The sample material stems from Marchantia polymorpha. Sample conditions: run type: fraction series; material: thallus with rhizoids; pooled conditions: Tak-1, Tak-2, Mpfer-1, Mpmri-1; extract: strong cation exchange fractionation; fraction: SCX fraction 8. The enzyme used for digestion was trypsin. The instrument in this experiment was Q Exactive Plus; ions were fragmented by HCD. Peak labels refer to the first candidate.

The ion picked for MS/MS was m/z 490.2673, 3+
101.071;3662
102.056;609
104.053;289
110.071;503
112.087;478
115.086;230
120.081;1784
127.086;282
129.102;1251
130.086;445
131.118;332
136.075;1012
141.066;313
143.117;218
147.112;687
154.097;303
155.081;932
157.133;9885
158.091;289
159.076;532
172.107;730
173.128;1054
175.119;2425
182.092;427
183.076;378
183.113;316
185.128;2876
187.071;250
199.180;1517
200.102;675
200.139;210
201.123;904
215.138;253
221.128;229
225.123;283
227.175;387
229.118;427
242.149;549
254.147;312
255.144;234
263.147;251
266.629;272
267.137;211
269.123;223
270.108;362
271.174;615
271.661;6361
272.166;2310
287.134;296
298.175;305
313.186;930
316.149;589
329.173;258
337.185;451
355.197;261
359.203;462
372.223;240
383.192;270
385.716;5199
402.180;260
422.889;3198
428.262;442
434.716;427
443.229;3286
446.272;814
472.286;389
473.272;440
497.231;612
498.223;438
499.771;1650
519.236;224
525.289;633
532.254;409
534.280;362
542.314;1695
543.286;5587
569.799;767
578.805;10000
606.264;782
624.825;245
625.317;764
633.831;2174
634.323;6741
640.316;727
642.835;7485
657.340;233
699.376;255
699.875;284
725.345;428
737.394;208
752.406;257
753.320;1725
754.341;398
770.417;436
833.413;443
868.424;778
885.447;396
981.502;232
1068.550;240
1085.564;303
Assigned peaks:
y(1)	175.119
y(4)	542.314
y(4)^2	271.661
y(5)	657.340
y(5)^2	329.173
y(6)	770.417
y(6)^2	385.716
y(7)	885.447
y(7)^2	443.229
y(8)^2	499.771
y(9)	1085.564
y(9)^2	543.286
y(10)^2	578.805
y(11)^2	642.835
b(2)	185.128
b(3)	313.186
y(1)-17	158.091
y(2)-17	255.144
y(4)-17	525.289
y(4)-17^2	263.147
y(5)-17	640.316
y(7)-17	868.424
y(7)-17^2	434.716
y(8)-17	981.502
y(9)-18^2	534.280
y(10)-18^2	569.799
y(11)-18^2	633.831
y(11)-17^2	634.323
a(2)	157.133
int AS-18	141.066
int AS	159.076
int QA-28	172.107
int SL-28	173.128
int SL-18	183.113
int QA	200.102
int SL	201.123
int LD	229.118
int LQ	242.149
int QAS-18	269.123
int QAS	287.134
int SLD	316.149
imm Q	101.071
imm R-17	112.087
Assignment: ALQASLDLDNRPR (prob. 99%)
PTMs: none
Formula: C61H105N21O21
Monoisotopic mass: 1467.7794 Da
Mass error: +0.5 ppm
Bond coverage: 9 of 12
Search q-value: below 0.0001
From protein: Protein DA1-like domain-containing protein (AXG93_500s1030, A0A176WT90)
Species: Marchantia polymorpha
Observed mass: 1467.780 Da
Residues the ladder does not order: A1-L2, N10-P12